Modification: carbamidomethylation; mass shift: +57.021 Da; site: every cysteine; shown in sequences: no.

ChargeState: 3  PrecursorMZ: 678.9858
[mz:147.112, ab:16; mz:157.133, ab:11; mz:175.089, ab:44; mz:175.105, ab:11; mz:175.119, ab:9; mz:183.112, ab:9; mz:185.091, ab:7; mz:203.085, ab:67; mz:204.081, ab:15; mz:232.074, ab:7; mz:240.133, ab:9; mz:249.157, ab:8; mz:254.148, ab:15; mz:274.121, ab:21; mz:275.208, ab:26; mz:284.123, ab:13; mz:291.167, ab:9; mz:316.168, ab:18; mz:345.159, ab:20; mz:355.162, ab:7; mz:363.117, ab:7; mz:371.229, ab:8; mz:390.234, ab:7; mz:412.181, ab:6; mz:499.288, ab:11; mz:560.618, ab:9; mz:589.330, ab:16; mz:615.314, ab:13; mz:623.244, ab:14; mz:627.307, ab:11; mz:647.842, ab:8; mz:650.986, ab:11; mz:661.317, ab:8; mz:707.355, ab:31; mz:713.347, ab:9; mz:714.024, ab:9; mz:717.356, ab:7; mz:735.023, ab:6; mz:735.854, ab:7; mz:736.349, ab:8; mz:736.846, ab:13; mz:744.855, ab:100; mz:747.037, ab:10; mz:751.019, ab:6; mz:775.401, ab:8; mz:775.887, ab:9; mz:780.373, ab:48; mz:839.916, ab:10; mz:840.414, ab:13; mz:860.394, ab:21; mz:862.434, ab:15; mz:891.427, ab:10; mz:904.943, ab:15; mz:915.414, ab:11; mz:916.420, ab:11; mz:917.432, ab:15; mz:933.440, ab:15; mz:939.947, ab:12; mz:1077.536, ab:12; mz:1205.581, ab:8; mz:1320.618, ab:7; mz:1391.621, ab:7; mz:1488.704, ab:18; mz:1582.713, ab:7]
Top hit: MALCAPADQSQSWAQDKK
Conf.: 0.99
Modifications: only the fixed ones
Formula: C85H135N25O29S2
Calculated monoisotopic mass: 2033.9299 Da
Precursor error: +2.8 ppm
Intensity explained: 59%
Backbone bonds with an ion: 13 of 17
Protein match: Integrator complex subunit 2 (INTS2, Q9H0H0)
Protein's organism: Homo sapiens
Annotation: y13(2+) (744.855) | b2 (203.085) | y14(2+) (780.373) | a2 (175.089) | y2 (275.208) | y15(2+) (860.394) | internal-LC (274.121) | internal-ALC (345.159) | y13 (1488.704) | b3 (316.168) | y5 (589.330) | y1 (147.112) | internal-CA-CO (204.081) | y7 (862.434) | y13-NH3(2+) iso1 (736.846) | internal-PAD (284.123) | y9 (1077.536) | internal-APA (240.133) | y6 (775.401) | y13-NH3(2+) (736.349) | y10 (1205.581) | y13-H2O(2+) (735.854) | internal-CA (232.074) | y11 (1320.618) | y3 (390.234) | internal-APAD (355.162) | internal-PADQ (412.181)

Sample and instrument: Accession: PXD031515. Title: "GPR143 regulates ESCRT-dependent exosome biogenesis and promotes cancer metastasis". The sample was prepared from Homo sapiens. The instrument was Q Exactive.